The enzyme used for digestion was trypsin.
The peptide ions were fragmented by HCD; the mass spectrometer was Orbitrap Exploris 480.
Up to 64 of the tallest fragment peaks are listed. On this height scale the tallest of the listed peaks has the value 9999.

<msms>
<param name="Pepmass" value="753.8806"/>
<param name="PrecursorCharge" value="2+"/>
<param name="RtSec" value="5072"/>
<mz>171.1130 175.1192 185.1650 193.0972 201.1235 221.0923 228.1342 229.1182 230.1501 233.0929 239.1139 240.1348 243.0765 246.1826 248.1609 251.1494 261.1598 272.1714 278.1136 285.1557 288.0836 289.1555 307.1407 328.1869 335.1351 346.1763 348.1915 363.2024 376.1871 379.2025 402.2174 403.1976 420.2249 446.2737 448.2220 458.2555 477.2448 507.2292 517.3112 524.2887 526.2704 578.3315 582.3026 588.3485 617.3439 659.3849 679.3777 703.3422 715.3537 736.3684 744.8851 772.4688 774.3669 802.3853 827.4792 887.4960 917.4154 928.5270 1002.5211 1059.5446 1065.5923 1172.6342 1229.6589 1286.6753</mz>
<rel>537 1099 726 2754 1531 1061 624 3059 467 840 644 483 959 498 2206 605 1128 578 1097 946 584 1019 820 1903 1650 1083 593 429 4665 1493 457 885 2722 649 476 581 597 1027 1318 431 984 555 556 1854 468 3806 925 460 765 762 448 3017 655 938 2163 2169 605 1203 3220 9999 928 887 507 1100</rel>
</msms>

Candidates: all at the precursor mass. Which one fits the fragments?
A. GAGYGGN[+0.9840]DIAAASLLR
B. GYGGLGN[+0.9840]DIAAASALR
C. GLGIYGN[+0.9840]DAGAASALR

GYGGLGN[+0.9840]DIAAASALR, choice B. Count the b and y ions that match: 1 for A, 16 for B and 6 for C.

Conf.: secure
Interpreted peaks: 1059.5446 [y11], 659.3849 [y7], 1002.5211 [y10], 229.1182 [internal DI], 772.4688 [y8], 193.0972 [a2], 420.2249 [a5], 887.4960 [y9], 588.3485 [y6], 335.1351 [b4], 201.1235 [internal DI-CO], 517.3112 [y5], 1286.6753 [y14], 175.1192 [y1], 278.1136 [b3], 221.0923 [b2], 285.1557 [internal GGLG], 1172.6342 [y12], 307.1407 [a4], 446.2737 [y4], 228.1342 [internal GGL], 288.0836 [internal GN[+0.9840]D], 171.1130 [internal GL], 1229.6589 [y13], 448.2220 [b5], 744.8851 [precursor-H2O²⁺]